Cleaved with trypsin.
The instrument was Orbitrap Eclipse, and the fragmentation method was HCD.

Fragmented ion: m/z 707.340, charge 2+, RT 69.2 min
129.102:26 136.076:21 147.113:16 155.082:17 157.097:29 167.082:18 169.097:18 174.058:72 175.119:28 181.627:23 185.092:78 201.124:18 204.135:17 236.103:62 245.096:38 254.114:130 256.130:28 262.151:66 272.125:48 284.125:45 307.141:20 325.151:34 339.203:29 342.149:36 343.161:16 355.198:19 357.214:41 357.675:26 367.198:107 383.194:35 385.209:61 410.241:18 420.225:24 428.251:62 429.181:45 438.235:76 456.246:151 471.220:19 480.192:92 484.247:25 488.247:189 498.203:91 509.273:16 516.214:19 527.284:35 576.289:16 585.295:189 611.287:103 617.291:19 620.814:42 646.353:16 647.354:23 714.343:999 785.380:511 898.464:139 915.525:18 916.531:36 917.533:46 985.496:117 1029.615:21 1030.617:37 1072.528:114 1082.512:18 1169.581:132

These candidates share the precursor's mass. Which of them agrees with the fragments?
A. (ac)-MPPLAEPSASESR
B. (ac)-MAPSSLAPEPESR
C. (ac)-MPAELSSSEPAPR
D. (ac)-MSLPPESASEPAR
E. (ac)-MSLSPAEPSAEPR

Candidate B, (ac)-MAPSSLAPEPESR.

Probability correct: 99%
Peak assignments: 175.119 y_1, 262.151 y_2, 488.247 y_4, 617.291 y_5, 714.343 y_6, 357.675 y_6++, 785.380 y_7, 898.464 y_8, 985.496 y_9, 1072.528 y_10, 1169.581 y_11, 585.295 y_11++, 620.814 y_12++, 174.058 b_1, 245.096 b_2, 342.149 b_3, 429.181 b_4, 516.214 b_5, 471.220 y_4-NH3, 484.247 y_9-H2O++, 576.289 y_11-H2O++, 498.203 b_5-H2O, 611.287 b_6-H2O, 157.097 int(PS-CO), 167.082 int(PS-H2O), 169.097 int(AP), 185.092 int(PS), 201.124 int(SL), 254.114 int(PSS-H2O), 256.130 int(APS), 272.125 int(PSS), 343.161 int(APSS), 385.209 int(PSSL), 456.246 int(PSSLA)